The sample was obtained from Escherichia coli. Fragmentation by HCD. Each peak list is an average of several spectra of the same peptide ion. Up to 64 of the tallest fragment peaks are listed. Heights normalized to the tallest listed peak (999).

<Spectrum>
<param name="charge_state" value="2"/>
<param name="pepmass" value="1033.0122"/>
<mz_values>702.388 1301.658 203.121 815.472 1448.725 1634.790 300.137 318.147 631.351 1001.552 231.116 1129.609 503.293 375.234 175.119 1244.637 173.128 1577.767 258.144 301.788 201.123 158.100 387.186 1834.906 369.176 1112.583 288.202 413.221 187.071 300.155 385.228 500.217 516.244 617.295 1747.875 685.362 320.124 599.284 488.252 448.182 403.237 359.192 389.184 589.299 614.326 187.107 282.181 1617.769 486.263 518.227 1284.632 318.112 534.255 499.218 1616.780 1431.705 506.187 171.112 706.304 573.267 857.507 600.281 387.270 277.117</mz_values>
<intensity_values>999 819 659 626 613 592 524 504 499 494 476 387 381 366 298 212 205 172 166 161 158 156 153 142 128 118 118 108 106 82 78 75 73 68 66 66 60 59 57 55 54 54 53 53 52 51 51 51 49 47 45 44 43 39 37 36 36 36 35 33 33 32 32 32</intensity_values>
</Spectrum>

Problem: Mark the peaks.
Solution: 175.119: y1 +R, 288.202: y2 +L, 375.234: y3 +S, 503.293: y4 +Q, 631.351: y5 +Q, 702.388: y6 +A, 815.472: y7 +L, 1001.552: y8 +W, 1129.609: y9 +Q, 1244.637: y10 +D, 1301.658: y11 +G, 1448.725: y12 +F, 1577.767: y13 +E, 1634.790: y14 +G, 1747.875: y15 +L, 1834.906: y16 +S, 231.116: b2 +MV, 318.147: b3 +S, 488.252: b5 +LG, 617.295: b6 +E, 486.263: y4-NH3, 614.326: y5-NH3, 685.362: y6-NH3, 1112.583: y9-NH3, 1284.632: y11-NH3, 1431.705: y12-NH3, 1616.780: y14-H2O, 1617.769: y14-NH3, 300.137: b3-H2O, 413.221: b4-H2O, 599.284: b6-H2O, 203.121: a2, 589.299: a6, 171.112: LG internal, 173.128: SL-CO internal, 187.071: GE internal, 187.107: VS internal, 201.123: SL internal, 258.144: SLG internal, 277.117: EF internal, 300.155: LGE internal, 320.124: FGD internal, 387.186: SLGE internal, 448.182: FGDQ internal, 600.281: b6-H2O iso1

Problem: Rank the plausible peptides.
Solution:
1. MVSLGEFGDQWLAQQSLR - 0.99

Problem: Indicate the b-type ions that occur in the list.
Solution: b2, b3, b5 and b6.

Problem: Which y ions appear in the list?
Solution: y1, y2, y3, y4, y5, y6, y7, y8, y9, y10, y11, y12, y13, y14, y15 and y16.

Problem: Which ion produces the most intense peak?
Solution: The peak at m/z 702.388 is y6: the last 6 residues (AQQSLR), charge 1+.